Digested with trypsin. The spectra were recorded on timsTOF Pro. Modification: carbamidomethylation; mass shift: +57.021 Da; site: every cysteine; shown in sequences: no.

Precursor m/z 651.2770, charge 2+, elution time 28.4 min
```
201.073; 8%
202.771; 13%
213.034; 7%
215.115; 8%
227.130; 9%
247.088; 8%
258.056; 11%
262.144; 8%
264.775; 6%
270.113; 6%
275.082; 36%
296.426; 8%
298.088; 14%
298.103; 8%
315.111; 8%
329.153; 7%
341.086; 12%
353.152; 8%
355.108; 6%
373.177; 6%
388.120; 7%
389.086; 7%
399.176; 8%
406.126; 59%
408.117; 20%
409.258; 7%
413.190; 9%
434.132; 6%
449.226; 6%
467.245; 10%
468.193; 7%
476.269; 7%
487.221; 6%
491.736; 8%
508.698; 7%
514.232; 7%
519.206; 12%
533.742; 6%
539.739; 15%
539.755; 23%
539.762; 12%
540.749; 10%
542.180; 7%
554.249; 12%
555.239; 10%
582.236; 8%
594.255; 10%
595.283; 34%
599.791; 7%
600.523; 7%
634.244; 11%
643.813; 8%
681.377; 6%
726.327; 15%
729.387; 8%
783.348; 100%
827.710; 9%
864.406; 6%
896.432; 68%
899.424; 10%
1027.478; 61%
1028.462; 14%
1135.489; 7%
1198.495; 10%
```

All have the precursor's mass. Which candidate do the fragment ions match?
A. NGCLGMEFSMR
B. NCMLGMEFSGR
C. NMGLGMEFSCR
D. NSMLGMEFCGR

The peptide is NCMLGMEFSGR (B). The b and y ions that match come to 1 for A, 9 for B, 1 for C and 1 for D.

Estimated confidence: almost certain
Marked peaks: y2-NH3 = 215.115, a2 = 247.088, b2-NH3 = 258.056, b2 = 275.082, b3 = 406.126, b4 = 519.206, y10++ = 594.255, y5 = 595.283, y6 = 726.327, y7 = 783.348, y8 = 896.432, y9 = 1027.478